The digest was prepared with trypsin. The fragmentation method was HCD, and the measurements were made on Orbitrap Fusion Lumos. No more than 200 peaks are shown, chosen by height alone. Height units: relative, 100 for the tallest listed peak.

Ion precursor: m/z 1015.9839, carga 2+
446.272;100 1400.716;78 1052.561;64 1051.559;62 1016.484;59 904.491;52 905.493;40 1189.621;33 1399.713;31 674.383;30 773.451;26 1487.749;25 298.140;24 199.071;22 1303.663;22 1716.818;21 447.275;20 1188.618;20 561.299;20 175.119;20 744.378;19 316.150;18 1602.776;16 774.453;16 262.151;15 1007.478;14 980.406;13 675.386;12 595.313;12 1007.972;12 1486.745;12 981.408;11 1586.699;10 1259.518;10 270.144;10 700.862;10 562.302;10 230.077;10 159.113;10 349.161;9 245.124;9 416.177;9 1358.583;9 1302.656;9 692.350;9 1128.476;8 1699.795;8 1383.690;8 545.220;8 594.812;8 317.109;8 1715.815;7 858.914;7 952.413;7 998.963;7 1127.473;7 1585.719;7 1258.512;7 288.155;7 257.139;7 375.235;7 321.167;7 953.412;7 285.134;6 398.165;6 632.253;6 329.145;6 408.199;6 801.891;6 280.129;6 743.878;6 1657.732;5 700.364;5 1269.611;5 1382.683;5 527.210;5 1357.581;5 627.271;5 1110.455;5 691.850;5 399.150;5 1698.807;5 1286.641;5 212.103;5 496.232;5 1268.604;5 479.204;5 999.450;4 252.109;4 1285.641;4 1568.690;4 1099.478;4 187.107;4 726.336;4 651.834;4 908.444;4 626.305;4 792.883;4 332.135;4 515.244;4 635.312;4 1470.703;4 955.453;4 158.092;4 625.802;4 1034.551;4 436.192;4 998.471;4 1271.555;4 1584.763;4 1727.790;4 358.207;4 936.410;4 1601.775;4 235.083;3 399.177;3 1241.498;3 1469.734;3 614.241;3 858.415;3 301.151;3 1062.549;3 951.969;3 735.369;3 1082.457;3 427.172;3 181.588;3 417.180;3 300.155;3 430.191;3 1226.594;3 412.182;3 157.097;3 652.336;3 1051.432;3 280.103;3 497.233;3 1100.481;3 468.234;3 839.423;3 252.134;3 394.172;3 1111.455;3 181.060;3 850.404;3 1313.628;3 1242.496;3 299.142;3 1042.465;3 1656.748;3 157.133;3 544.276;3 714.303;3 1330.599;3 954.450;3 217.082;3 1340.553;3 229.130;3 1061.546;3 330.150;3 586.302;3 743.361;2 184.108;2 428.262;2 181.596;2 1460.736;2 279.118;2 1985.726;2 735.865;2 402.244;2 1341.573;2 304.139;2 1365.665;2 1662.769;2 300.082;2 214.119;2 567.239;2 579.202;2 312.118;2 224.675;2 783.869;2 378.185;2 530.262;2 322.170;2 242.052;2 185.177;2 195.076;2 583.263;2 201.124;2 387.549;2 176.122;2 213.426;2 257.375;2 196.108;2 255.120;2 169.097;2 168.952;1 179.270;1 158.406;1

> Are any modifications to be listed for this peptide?
Yes, it bears acetylation on the N-terminus.

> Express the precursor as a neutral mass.
The value is 2029.953 Da, the product of (m/z − 1.00728) and 2.

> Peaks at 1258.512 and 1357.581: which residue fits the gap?
A residue mass of 99.068, that of valine (V), matches the observed gap of 99.069.

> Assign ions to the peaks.
158.092 -> y1-NH3, 159.113 -> int(SV-CO), 169.097 -> int(SV-H2O), 175.119 -> y1, 176.122 -> y1 isotope, 184.108 -> int(PN-CO), 187.107 -> int(SV), 199.071 -> b2-H2O, 201.124 -> int(IS), 212.103 -> int(PN), 214.119 -> int(VN), 217.082 -> b2, 230.077 -> int(ND), 245.124 -> y2-NH3, 252.109 -> int(NH), 257.139 -> int(HF-CO), 262.151 -> y2, 279.118 -> int(FM), 285.134 -> int(HF), 288.155 -> a3, 298.140 -> b3-H2O, 299.142 -> b3-H2O isotope, 300.155 -> int(LDA), 301.151 -> int(SVN), 316.150 -> b3, 317.109 -> int(NDS), 329.145 -> int(VND), 330.150 -> int(VND) isotope, 349.161 -> int(PNH), 358.207 -> y3-NH3, 375.235 -> y3, 378.185 -> int(FMV), 399.177 -> int(NHF), 412.182 -> b4-H2O, 416.177 -> int(HFM), 417.180 -> int(HFM) isotope, 428.262 -> y4-H2O, 430.191 -> b4, 436.192 -> int(SPNH), 446.272 -> y4, 447.275 -> y4 isotope, 496.232 -> int(PNHF), 497.233 -> int(PNHF) isotope, 515.244 -> int(HFMV), 527.210 -> b5-H2O, 544.276 -> y5-NH3, 545.220 -> b5, 561.299 -> y5, 562.302 -> y5 isotope, 586.302 -> y10-NH3++, 594.812 -> y10++, 614.241 -> b6-H2O, 627.271 -> int(PNHFM), 632.253 -> b6, 651.834 -> y11++, 652.336 -> y11++ isotope, 674.383 -> y6, 675.386 -> y6 isotope, 691.850 -> y12-NH3++, 700.364 -> y12++, 726.336 -> int(PNHFMV), 735.369 -> y13-NH3++, 735.865 -> y13-NH3++ isotope, 743.878 -> y13++, 773.451 -> y7, 774.453 -> y7 isotope, 792.883 -> y14-NH3++, 858.415 -> y15++, 904.491 -> y8, 905.493 -> y8 isotope, 952.413 -> a9, 953.412 -> a9 isotope, 980.406 -> b9, 981.408 -> b9 isotope, 1007.478 -> p-NH3++, 1007.972 -> p-NH3++ isotope, 1051.559 -> y9, 1052.561 -> y9 isotope, 1099.478 -> a10, 1100.481 -> a10 isotope, 1110.455 -> b10-NH3, 1111.455 -> b10-NH3 isotope, 1127.473 -> b10, 1128.476 -> b10 isotope, 1188.618 -> y10, 1241.498 -> b11-NH3, 1242.496 -> b11-NH3 isotope, 1258.512 -> b11, 1259.518 -> b11 isotope, 1285.641 -> y11-NH3, 1286.641 -> y11-NH3 isotope, 1302.656 -> y11, 1340.553 -> b12-NH3, 1357.581 -> b12, 1382.683 -> y12-NH3, 1383.690 -> y12-NH3 isotope, 1399.713 -> y12, 1486.745 -> y13, 1601.775 -> y14, 1715.815 -> y15

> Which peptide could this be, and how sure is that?
(ac)-SSVNDSPNHFMVLDAISR
Confidence in the match: 99%

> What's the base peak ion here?
The signal at m/z 446.272 is annotated y4: the last 4 residues (AISR), charge 1+.